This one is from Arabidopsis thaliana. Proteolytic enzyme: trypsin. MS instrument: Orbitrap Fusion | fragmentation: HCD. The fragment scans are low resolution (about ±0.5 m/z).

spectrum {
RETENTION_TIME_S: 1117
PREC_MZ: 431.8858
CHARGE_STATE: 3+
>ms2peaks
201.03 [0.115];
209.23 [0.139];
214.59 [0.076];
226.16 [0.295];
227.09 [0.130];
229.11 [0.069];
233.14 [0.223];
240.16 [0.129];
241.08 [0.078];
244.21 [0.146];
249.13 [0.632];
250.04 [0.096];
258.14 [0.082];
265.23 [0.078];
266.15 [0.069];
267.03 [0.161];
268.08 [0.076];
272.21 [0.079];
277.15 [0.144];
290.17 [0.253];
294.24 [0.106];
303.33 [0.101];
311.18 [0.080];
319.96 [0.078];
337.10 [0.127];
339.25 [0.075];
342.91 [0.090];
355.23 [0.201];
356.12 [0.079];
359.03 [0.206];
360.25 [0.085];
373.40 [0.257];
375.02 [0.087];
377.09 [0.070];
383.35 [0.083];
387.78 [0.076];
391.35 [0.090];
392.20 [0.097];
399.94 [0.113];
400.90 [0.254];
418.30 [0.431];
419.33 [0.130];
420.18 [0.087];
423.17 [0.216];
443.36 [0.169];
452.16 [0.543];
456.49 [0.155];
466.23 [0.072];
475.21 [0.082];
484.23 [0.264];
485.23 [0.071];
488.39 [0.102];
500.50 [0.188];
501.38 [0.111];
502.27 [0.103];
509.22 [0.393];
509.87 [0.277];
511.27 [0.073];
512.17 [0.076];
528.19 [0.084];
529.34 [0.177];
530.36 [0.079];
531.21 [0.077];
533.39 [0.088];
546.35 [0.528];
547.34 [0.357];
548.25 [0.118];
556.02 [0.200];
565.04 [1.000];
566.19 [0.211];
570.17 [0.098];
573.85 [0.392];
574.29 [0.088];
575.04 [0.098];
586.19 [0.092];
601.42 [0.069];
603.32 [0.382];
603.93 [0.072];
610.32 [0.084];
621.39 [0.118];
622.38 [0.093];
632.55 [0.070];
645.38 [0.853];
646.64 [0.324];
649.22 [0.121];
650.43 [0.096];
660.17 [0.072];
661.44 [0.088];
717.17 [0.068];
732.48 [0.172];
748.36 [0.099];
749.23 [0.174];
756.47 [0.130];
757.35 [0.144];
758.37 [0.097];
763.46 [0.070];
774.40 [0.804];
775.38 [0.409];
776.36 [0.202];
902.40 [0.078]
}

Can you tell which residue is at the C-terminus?
That is arginine (R).

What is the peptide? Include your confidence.
FEDKEVQKDR, 0.99

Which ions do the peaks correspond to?
645.38 (y5), 774.40 (y6), 249.13 (a2), 452.16 (y7++), 546.35 (y4), 418.30 (y3), 775.38 (y6 isotope), 509.22 (y8++), 573.85 (y9++), 290.17 (y2), 529.34 (y4-NH3), 277.15 (b2), 419.33 (y3 isotope), 649.22 (b5), 748.36 (b6), 392.20 (b3), 530.36 (y4-NH3 isotope), 272.21 (y2-H2O), 902.40 (y7), 387.78 (y6++)

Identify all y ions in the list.
y2, y3, y4, y5, y6, y7, y8 and y9.

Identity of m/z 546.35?
It is y4 at m/z 546.35: the last 4 residues (QKDR), charge 1+.

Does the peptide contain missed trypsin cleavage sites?
2 skipped, after K4 and K8.